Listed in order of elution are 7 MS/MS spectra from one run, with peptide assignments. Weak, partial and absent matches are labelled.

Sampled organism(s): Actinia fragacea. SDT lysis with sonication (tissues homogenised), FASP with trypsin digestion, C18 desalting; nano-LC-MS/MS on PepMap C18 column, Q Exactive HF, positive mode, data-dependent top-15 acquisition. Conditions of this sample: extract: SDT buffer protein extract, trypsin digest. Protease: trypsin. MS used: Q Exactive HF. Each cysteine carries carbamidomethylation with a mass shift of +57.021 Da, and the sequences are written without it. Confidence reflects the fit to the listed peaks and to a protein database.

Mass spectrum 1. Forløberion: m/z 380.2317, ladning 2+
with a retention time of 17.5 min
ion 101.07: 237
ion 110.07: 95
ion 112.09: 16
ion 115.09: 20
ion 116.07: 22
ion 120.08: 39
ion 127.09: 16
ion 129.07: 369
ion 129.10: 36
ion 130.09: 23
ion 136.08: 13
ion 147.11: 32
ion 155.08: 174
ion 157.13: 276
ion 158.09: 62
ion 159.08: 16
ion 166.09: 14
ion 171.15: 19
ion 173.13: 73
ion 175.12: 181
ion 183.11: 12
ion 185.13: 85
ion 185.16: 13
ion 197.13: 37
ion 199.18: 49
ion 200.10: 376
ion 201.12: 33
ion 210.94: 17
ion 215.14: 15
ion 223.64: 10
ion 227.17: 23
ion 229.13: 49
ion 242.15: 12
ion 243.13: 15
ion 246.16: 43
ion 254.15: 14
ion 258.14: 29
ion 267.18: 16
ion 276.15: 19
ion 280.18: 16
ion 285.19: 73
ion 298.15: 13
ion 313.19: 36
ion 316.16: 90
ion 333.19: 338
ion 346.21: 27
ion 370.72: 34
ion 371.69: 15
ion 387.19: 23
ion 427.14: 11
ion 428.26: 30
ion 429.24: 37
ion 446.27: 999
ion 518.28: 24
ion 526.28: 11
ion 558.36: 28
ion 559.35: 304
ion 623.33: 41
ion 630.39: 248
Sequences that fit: unidentified

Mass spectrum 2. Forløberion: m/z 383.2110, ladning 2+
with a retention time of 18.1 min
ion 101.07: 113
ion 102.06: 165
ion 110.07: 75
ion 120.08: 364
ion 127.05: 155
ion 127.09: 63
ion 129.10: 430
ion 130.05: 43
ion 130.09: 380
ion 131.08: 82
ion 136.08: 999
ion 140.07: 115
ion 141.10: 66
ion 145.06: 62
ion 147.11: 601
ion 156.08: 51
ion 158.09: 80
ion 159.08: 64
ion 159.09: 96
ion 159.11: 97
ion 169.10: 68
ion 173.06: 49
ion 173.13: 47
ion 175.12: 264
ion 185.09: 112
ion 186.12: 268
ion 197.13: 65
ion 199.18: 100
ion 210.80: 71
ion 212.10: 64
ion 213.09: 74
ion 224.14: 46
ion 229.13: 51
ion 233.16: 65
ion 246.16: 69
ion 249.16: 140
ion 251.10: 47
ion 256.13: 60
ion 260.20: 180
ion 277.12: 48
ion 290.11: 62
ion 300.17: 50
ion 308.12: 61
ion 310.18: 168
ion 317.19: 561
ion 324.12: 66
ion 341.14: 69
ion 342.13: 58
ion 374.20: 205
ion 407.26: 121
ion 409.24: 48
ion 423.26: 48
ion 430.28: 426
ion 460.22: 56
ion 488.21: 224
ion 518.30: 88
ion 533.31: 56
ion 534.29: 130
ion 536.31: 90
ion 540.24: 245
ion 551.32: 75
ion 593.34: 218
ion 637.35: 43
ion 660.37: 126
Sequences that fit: unknown

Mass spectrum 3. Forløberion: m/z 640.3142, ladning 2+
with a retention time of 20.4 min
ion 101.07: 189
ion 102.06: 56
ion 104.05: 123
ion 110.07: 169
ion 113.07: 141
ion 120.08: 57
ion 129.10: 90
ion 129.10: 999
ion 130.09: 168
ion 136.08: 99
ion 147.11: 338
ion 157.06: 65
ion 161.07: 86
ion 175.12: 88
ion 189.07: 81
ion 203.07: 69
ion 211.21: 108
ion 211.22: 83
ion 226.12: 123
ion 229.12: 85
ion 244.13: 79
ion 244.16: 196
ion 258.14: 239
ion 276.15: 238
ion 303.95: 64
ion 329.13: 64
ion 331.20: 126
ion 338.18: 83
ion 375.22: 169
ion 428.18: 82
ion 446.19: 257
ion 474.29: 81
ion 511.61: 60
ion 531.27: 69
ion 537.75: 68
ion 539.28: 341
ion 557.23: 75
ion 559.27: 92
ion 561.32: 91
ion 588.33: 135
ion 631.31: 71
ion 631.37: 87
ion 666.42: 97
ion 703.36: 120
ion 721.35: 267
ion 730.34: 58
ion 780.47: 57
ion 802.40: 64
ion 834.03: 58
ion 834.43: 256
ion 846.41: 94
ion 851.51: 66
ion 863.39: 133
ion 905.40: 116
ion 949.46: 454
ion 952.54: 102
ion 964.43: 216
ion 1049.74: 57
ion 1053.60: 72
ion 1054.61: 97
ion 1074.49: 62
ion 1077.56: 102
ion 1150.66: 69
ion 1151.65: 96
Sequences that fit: unidentified

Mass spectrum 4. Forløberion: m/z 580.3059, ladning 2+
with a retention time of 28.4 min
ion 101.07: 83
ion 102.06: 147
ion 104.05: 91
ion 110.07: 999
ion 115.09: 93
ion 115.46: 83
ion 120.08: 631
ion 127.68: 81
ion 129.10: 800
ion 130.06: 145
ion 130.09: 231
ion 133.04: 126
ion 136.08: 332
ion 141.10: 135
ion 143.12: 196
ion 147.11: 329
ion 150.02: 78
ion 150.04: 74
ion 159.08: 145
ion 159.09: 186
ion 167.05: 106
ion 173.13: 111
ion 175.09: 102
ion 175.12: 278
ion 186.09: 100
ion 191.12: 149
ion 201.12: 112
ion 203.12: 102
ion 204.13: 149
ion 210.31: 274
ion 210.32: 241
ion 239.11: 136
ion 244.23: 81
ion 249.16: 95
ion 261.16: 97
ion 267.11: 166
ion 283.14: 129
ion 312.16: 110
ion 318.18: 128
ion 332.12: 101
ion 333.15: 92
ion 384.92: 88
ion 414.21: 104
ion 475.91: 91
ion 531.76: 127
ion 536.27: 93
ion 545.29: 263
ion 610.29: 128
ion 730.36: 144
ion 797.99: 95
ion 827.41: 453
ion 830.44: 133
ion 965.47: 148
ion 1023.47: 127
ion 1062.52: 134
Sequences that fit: unidentified

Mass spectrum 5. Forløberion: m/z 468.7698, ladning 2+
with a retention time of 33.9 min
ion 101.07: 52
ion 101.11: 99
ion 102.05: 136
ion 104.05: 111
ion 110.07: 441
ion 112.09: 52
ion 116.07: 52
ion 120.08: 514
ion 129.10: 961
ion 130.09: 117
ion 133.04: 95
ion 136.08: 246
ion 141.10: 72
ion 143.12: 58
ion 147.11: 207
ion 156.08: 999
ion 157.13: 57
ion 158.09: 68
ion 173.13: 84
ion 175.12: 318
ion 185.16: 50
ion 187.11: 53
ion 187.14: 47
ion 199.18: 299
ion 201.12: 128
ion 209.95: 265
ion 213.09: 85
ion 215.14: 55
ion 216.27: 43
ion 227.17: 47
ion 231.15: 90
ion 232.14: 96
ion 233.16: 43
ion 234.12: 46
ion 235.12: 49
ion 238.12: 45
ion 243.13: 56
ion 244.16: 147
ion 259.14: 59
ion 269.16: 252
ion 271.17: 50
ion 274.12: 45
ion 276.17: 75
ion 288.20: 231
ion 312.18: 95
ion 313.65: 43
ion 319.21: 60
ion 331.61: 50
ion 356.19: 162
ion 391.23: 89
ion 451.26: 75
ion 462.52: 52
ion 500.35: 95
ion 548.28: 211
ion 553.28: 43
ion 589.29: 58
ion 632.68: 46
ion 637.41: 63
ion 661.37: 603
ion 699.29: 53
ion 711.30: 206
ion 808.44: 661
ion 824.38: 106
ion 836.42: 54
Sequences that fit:
* KFLMELR (0.90)
Modifications: none | Mass error: -1.3 ppm | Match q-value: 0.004
Fragment assignments: 101.11 a1, 102.05 imm E, 104.05 imm M, 112.09 imm R-17, 120.08 imm F, 158.09 y1-17, 175.12 y1, 259.14 b2-17, 271.17 y2-17, 276.17 b2, 288.20 y2, 548.28 y4, 661.37 y5, 808.44 y6

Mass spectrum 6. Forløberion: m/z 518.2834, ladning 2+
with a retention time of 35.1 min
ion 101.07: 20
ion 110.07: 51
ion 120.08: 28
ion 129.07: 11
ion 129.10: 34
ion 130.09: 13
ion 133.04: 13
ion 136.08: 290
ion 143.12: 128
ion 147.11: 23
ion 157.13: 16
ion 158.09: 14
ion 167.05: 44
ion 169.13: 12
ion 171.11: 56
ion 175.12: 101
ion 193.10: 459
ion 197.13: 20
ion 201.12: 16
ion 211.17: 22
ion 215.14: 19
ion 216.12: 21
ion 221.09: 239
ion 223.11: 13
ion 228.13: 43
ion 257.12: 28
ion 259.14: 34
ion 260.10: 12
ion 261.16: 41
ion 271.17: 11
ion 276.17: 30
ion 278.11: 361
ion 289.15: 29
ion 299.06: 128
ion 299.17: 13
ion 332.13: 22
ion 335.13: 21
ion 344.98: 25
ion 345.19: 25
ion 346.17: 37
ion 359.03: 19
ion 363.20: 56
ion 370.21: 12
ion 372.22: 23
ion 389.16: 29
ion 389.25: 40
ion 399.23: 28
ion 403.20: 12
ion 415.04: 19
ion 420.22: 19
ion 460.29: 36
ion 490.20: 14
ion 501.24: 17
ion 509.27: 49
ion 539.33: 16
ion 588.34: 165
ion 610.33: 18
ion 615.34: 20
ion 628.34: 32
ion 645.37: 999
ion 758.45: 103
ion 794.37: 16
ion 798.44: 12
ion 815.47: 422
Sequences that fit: unknown

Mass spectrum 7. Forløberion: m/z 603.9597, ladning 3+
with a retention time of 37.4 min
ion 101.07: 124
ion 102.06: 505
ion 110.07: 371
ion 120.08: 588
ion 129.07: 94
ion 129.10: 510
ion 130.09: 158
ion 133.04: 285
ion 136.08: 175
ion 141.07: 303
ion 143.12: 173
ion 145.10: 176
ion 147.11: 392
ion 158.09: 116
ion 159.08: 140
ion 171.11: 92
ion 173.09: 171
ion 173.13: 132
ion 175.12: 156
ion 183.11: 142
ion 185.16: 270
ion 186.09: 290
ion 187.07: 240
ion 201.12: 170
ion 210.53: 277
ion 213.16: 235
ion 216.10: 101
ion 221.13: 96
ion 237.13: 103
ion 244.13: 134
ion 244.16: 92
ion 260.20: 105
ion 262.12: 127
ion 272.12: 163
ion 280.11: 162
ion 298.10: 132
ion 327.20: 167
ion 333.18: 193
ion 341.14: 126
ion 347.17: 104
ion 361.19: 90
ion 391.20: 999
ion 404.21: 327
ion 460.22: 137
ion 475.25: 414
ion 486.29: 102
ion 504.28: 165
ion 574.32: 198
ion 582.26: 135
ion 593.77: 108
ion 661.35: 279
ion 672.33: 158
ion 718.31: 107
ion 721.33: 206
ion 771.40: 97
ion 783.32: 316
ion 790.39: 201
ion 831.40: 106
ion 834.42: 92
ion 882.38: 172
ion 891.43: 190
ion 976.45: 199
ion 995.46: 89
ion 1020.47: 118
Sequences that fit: no reliable match